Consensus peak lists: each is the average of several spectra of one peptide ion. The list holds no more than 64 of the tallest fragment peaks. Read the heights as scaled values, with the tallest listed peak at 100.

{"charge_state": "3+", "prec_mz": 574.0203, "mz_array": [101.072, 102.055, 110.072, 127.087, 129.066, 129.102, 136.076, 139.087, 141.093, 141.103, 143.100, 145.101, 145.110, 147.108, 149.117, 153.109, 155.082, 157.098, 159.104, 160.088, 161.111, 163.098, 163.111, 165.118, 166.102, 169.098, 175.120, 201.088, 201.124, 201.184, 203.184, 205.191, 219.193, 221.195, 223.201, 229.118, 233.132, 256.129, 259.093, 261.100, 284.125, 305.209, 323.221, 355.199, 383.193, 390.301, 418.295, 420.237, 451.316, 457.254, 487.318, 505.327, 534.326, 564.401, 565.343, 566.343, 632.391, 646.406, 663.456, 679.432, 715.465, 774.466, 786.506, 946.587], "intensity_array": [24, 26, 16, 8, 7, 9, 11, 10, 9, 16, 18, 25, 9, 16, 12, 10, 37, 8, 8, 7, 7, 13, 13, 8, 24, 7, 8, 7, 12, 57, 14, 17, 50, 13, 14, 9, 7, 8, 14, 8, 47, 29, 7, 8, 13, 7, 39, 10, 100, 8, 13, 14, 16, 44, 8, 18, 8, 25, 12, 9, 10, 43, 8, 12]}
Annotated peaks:
451.32	y1
564.40	y2
946.59	y6
418.30	b1
646.41	b3
774.47	b4
390.30	a1
505.33	a2
284.13	internal PGE
383.19	internal PGEV
101.07	immonium Q
102.06	immonium E
305.21	intact tag
Candidate: [iTRAQ8plex]-IDLQPGEVIK[iTRAQ8plex]
Match confidence: almost certain
PTMs: an iTRAQ 8-plex tag on the N-terminus and an iTRAQ 8-plex tag on K10
Elemental formula: C64[13C]14H134N18[15N]2O22
Calculated monoisotopic mass: 1719.0392 Da
Matched intensity: 38%
Bonds covered: 5 of 9
Protein match: Sulfate adenylyltransferase subunit 2 (cysD, P21156)
Residues: 231-240
Organism: Escherichia coli
Residues whose order the peaks leave open: D2-L3, P5-V8

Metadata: This sample is of Escherichia coli origin. How were the ions fragmented? By HCD.